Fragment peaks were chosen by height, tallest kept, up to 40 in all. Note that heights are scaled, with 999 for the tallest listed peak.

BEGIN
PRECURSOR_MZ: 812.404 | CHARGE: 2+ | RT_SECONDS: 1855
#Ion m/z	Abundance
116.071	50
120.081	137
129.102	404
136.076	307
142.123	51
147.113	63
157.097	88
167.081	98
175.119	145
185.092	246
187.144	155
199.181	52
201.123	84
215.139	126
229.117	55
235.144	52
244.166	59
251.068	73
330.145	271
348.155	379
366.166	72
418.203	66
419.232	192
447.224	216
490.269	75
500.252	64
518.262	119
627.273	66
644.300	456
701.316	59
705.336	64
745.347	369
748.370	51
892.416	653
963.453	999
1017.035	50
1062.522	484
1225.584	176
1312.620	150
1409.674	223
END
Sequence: ITPSYVAFTPENER
Match probability: 99%
Calculated mass: 1622.7940 Da | Cleavages seen: 10 of 13 | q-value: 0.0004 | Observed mass: 1622.793 Da | Order taken from the database: I1-T2, P10-E11, N12-E13
What each peak is: imm(F) at 120.081, imm(Y) at 136.076, internal PS-CO at 157.097, internal PS-H2O at 167.081, y1 at 175.119, internal PS at 185.092, a2 at 187.144, b2 at 215.139, internal PSY-H2O at 330.145, internal PSY at 348.155, y3 at 418.203, internal VAFT at 419.232, internal PSYV at 447.224, internal PSYVA at 518.262, y5-NH3 at 627.273, y5 at 644.300, y12 2+ at 705.336, y6 at 745.347, y7 at 892.416, y8 at 963.453, y9 at 1062.522, y10 at 1225.584, y11 at 1312.620, y12 at 1409.674

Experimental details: In terms of species, the sample is from Pocillopora acuta. Sample details: material: whole larvae (pool of 10); time: planula larva. Digestion enzyme: trypsin. Spectra were acquired by HCD fragmentation; the instrument was Q Exactive HF.